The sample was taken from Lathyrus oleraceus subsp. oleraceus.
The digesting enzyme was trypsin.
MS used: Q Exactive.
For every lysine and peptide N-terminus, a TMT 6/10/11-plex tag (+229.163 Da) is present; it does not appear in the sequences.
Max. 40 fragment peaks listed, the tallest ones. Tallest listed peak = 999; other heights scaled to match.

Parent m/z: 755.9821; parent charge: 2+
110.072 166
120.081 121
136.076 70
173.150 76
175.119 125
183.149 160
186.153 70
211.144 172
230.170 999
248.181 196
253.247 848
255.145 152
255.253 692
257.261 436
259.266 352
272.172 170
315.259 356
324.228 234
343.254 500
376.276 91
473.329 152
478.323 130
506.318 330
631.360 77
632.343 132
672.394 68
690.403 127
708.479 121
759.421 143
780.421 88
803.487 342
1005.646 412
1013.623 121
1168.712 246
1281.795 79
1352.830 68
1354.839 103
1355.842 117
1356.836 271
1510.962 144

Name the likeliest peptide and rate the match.
LYPSLPILLPR, probability 99%

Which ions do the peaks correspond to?
230.170 (whole tag), 343.254 (b1), 1005.646 (y9), 315.259 (a1), 803.487 (b5), 506.318 (b2), 1168.712 (y10), 324.228 (internal-LPI), 272.172 (y2), 255.145 (y2-17), 1510.962 (prec), 478.323 (a2), 690.403 (b4), 175.119 (y1), 1013.623 (b7), 708.479 (y6), 136.076 (imm. Y), 672.394 (b4-18)

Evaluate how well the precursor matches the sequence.
The calculated m/z comes out at 755.9816, for an error of +0.7 ppm.

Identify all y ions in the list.
y1, y2, y6, y9 and y10.

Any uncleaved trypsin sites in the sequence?
The peptide contains none.